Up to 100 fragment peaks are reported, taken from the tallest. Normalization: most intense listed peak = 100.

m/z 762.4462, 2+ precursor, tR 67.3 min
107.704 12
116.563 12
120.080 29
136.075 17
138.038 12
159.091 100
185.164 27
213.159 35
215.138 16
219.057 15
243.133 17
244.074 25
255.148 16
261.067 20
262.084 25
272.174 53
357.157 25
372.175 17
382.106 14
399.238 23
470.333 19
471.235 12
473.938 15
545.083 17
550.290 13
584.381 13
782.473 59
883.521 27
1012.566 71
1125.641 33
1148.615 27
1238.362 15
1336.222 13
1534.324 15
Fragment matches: y4 470.333; y5 +N 584.381; y7 +PT 782.473; y8 +T 883.521; y9 +E 1012.566; y10 +I 1125.641; b2 +IV 213.159; b3 +W 399.238; a2 185.164; IE-CO internal 215.138; IE internal 243.133; immonium W 159.091
Likeliest peptide: IVWIETPTNPLLK - 0.99
Mods: none
Formula: C73H118N16O19
Precursor error: +1.3 ppm
Matched intensity: 51%
Bond coverage: 7 of 12
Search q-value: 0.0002
Residues the ladder does not order: I1-V2, P7-T8, P10-K13

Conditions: Sampled organism(s): Actinia fragacea. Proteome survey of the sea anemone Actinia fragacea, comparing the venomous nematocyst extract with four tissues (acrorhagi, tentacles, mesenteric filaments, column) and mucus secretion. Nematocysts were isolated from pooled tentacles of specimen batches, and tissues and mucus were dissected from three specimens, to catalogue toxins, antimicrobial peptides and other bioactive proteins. The protease used was trypsin. The peptides were measured on Q Exactive HF.